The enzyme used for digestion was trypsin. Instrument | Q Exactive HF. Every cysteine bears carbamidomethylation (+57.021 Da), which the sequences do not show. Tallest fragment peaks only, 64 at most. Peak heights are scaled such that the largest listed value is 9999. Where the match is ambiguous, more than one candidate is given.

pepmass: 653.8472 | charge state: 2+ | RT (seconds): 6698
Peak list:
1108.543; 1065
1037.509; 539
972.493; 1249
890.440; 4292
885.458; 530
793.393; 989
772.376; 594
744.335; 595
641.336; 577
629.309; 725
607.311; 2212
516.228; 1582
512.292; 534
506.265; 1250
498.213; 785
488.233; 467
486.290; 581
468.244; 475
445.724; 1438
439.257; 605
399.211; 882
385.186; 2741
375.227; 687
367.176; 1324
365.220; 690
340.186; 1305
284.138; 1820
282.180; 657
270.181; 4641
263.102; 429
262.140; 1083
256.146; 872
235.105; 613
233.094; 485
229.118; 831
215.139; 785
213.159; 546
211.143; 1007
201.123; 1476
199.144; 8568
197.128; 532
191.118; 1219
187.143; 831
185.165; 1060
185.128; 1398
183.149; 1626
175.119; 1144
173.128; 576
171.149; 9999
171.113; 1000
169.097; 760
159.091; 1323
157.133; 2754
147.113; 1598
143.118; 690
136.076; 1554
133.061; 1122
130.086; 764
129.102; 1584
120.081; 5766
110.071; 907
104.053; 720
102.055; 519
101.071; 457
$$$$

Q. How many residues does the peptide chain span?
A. A total of 11 residues.

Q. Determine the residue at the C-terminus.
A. K (lysine).

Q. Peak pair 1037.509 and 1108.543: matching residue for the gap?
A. A difference of 71.034 is observed; it matches alanine (A), residue mass 71.037.

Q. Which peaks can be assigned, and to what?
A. imm M = 104.053, imm F = 120.081, y1-H2O = 129.102, y1-NH3 = 130.086, internal VA-CO = 143.118, y1 = 147.113, imm W = 159.091, internal VA = 171.113, a2 = 171.149, b2 = 199.144, internal ID-CO = 201.123, internal ID = 229.118, internal TM = 233.094, internal PW-CO = 256.146, y2 = 262.140, b3 = 270.181, internal PW = 284.138, internal PWT-H2O = 367.176, y3 = 375.227, internal PWT = 385.186, y7^2 = 445.724, y4 = 506.265, internal PWTM = 516.228, y5 = 607.311, internal PWTMI = 629.309, internal PWTMID = 744.335, y6 = 793.393, y7 = 890.440, y8 = 1037.509, y9 = 1108.543

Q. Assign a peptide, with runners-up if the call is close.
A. VVAFPWTMIDK
Confidence in the match: 0.99